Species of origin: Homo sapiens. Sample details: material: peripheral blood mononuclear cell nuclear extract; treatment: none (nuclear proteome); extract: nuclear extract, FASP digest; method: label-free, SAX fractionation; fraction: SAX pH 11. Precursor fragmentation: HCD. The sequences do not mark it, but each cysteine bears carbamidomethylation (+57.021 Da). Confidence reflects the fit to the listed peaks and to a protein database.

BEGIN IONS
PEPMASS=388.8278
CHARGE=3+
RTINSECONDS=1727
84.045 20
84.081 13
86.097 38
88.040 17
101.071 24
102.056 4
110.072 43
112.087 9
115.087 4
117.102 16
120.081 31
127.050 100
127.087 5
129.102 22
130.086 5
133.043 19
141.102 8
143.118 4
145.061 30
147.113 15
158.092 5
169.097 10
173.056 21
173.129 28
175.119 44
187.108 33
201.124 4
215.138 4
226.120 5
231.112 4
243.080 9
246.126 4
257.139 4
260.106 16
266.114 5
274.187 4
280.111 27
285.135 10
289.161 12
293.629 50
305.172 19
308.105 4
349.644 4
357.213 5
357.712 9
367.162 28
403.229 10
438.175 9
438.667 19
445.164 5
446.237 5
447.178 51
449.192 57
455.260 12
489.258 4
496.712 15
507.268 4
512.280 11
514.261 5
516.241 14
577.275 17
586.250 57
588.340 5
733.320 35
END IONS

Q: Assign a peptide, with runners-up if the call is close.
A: GDVCFHCNR, 0.99

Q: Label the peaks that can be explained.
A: 88.040: imm. D; 110.072: imm. H; 112.087: imm. R-NH3; 120.081: imm. F; 133.043: imm. C(cam); 145.061: a2; 158.092: y1-NH3; 173.056: b2; 175.119: y1; 257.139: internal FH-CO; 260.106: internal VC; 280.111: internal CF-CO; 285.135: internal FH; 289.161: y2; 293.629: y4++; 308.105: internal CF; 367.162: y5++; 445.164: internal CFH; 447.178: y6++; 449.192: y3; 496.712: y7++; 586.250: y4; 733.320: y5